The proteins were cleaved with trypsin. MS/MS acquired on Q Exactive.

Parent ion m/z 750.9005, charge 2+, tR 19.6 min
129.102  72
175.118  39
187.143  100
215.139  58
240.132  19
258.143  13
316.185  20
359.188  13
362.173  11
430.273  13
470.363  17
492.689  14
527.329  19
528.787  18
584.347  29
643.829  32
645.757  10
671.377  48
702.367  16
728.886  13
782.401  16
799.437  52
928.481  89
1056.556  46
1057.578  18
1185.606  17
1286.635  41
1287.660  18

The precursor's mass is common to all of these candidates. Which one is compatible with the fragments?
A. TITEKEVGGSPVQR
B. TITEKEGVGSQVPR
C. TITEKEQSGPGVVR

Answer C: TITEKEQSGPGVVR. b and y ions matched: 9 for A, 9 for B and 13 for C.

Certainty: 99%
Ions assigned: 175.118 -> y1 | 187.143 -> a2 | 215.139 -> b2 | 240.132 -> EK-H2O internal | 258.143 -> EK internal | 316.185 -> b3 | 359.188 -> TEK internal | 430.273 -> y4 | 527.329 -> y5 | 528.787 -> y10 2+ | 584.347 -> y6 | 643.829 -> y12 2+ | 671.377 -> y7 | 702.367 -> b6 | 782.401 -> y8-NH3 | 799.437 -> y8 | 928.481 -> y9 | 1056.556 -> y10 | 1185.606 -> y11